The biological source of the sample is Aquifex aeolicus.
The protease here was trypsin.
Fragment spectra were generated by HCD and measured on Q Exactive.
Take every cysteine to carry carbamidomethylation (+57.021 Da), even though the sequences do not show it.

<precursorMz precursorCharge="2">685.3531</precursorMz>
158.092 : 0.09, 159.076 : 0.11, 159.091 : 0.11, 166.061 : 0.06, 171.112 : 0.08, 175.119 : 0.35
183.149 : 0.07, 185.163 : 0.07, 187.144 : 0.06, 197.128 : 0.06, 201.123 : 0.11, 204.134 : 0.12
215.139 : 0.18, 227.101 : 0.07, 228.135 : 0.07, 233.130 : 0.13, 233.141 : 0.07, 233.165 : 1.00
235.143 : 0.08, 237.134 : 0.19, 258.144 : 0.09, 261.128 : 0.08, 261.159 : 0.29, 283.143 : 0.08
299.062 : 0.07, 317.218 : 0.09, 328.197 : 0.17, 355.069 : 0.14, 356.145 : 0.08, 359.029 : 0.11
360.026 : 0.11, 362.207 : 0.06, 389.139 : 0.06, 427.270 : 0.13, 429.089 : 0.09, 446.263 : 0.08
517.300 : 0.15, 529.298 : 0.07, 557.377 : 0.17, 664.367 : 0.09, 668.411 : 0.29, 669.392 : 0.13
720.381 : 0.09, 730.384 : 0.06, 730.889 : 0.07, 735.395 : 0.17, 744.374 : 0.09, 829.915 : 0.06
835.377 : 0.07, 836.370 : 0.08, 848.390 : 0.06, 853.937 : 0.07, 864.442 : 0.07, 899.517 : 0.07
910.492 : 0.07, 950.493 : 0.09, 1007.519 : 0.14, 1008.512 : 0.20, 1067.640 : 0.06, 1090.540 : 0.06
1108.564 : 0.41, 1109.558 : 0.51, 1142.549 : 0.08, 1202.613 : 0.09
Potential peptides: {"FITGSQ[+0.9840]AFAEAVK": 0.85, "FITGSQAFAEAVK as its M+1 isotope": 0.10}
A deamidated peptide is hard to tell from a heavier isotope of the unmodified one.
Mods: deamidation on Q6; Chemical formula: C63H96N14O20; Calculated monoisotopic mass: 1368.6925 Da; Intensity explained: 33%; Organism: Aquifex aeolicus; Measured neutral mass: 1368.692 Da
Peak assignments for the first candidate: a2 at 233.165; y11 at 1109.558; b2 at 261.159; y10 at 1008.512; y7 at 735.395; y5 at 517.300; y6 at 664.367; y3 at 317.218; y4 at 446.263; b8-NH3 at 836.370; y8 at 864.442; b3 at 362.207